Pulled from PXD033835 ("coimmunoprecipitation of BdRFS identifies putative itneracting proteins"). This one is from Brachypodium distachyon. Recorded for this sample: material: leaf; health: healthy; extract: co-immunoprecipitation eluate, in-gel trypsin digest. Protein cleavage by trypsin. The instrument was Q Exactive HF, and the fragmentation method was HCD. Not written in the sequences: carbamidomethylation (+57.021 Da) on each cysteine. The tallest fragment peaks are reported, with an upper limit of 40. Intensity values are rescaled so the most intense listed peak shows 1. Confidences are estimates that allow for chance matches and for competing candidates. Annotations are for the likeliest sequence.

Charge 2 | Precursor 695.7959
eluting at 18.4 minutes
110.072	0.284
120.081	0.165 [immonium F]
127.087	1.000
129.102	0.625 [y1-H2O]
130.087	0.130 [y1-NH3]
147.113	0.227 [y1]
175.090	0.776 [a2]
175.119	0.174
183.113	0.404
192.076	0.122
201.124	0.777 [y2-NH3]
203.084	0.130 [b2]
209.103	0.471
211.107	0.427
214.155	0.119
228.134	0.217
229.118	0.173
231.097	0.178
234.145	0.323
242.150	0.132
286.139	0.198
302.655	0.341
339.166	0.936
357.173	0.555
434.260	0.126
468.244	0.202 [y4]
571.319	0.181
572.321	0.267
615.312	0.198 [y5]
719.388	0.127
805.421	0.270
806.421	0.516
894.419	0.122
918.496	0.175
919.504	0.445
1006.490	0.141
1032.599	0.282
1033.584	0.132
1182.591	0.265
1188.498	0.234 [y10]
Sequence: AMDDDEVFSYAK - 0.90
Molecular formula: C60H87N13O23S; Calculated monoisotopic mass: 1389.5758 Da; Mass error: +1.0 ppm; Intensity explained: 28%; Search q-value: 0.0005; Protein match: PdxS/SNZ N-terminal domain-containing protein (LOC100842713, I1H4K1); Position in protein: 196-207; Order not shown by the fragments: A1-M2, D3-V7, S9-A11
Probable co-eluting peptide: EVQLISFHTVSK (2+), giving b2 229.118, y2 234.145, b3 357.173, y4 434.260, y5 571.319, y7 805.421, y8 918.496